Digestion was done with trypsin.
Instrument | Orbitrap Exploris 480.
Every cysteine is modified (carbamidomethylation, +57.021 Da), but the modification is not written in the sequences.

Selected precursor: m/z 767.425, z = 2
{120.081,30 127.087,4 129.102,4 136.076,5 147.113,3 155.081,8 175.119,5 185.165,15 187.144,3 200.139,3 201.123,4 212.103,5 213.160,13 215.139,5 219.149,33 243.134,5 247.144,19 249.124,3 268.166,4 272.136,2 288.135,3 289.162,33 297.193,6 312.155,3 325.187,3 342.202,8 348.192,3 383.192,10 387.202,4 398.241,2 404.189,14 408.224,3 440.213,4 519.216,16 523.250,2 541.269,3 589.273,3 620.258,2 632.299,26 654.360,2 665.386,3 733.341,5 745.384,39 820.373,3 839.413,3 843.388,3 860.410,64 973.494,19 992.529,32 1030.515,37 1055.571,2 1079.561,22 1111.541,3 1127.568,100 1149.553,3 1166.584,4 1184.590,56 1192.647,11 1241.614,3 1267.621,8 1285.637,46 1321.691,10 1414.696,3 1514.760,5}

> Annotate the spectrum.
147.11 -> y1; 665.39 -> y5; 992.53 -> y8; 1079.56 -> y9; 1192.65 -> y10; 1321.69 -> y11; 213.16 -> b2; 342.20 -> b3; 129.10 -> y1-H2O; 185.17 -> a2; 136.08 -> immonium Y

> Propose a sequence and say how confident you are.
VLELSPTEYELLK
Probability correct: 0.99